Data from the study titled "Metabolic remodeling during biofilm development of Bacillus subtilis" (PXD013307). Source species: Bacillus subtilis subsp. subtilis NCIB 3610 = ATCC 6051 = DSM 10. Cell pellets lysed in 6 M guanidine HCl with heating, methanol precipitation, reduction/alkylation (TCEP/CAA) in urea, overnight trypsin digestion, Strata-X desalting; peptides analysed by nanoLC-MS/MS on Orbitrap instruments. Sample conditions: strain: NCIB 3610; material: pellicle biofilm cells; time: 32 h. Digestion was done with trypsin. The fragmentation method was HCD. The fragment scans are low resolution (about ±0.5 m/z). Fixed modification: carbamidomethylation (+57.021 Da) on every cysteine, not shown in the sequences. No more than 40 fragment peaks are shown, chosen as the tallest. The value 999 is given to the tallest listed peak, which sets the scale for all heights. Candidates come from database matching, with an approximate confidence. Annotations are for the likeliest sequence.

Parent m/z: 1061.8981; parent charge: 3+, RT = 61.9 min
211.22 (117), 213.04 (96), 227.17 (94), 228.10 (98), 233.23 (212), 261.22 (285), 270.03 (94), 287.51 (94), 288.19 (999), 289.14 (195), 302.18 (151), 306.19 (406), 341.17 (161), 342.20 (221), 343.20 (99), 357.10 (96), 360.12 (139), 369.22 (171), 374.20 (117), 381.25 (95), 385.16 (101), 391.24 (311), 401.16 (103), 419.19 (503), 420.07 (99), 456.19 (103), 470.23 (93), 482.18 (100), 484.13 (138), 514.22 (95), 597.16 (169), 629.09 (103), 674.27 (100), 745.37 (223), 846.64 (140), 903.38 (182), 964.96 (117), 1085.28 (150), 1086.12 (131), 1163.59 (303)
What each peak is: y_2 = 261.22 | y_3 = 360.12 | y_6 = 674.27 | y_7 = 745.37 | y_19 2+ = 964.96 | y_21 2+ = 1085.28 | y_23 2+ = 1163.59 | y_25 3+ = 846.64 | b_3 = 306.19 | b_4 = 419.19 | y_3-H2O = 342.20 | y_4-NH3 = 456.19 | b_3-H2O = 288.19 | b_4-H2O = 401.16 | b_5-H2O = 514.22 | a_4 = 391.24 | b_4 13C = 420.07
Interpretation: GTFIIDPDGVIQTVEINAGGIGRDASNLVNK
Confidence in the match: 90%
Mods: none
Molecular formula: C138H227N39O47
Theoretical neutral mass: 3182.6572 Da
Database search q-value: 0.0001
Protein's organism: Bacillus subtilis
Neutral mass: 3182.672 Da